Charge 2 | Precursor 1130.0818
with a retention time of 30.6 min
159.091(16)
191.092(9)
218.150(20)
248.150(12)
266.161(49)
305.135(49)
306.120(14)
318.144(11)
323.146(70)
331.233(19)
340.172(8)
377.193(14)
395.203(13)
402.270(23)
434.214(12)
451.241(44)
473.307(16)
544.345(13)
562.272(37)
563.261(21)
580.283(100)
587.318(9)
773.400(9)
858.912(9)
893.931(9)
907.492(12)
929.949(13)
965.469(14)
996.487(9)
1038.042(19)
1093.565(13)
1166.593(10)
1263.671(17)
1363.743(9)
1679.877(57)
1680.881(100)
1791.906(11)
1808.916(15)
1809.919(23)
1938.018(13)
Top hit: NAHKEPGYVGLWSFEAAALAK
P(correct): 0.99
Not ruled out: nothing close
PTMs: none
Formula: C105H155N27O29
Monoisotopic mass: 2258.1484 Da
Precursor error: +0.3 ppm
Backbone bonds with an ion: 11 of 20
Neutral mass: 2258.149 Da
Fragment ions: y2 218.150; y3 331.233; y4 402.270; y5 473.307; y6 544.345; y9 907.492; y10 1093.565; y12 1263.671; y16 1679.877; y17 1808.916; b3 323.146; b4 451.241; b5 580.283; b9 996.487; b11 1166.593; b16(2+) 893.931; y17-17 1791.906; b3-18 305.135; b3-17 306.120; b4-17 434.214; b5-18 562.272; b5-17 563.261; int. HK 266.161; int. PGY 318.144; int. HKE-18 377.193; int. HKE 395.203; int. PGYVGL 587.318; Imm-W 159.091; y16+i 1680.881; y17+i 1809.919

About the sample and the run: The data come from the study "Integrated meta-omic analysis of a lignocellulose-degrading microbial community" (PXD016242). Conditions of this sample: organism: SEM1b microbial consortium (Ruminiclostridium thermocellum, Coprothermobacter proteolyticus, Methanothermobacter thermautotrophicus and others); material: cells from culture; medium: spruce cellulose medium; time: 13 h. Proteolysis was carried out with trypsin. Note that the data were acquired on Q Exactive with HCD fragmentation.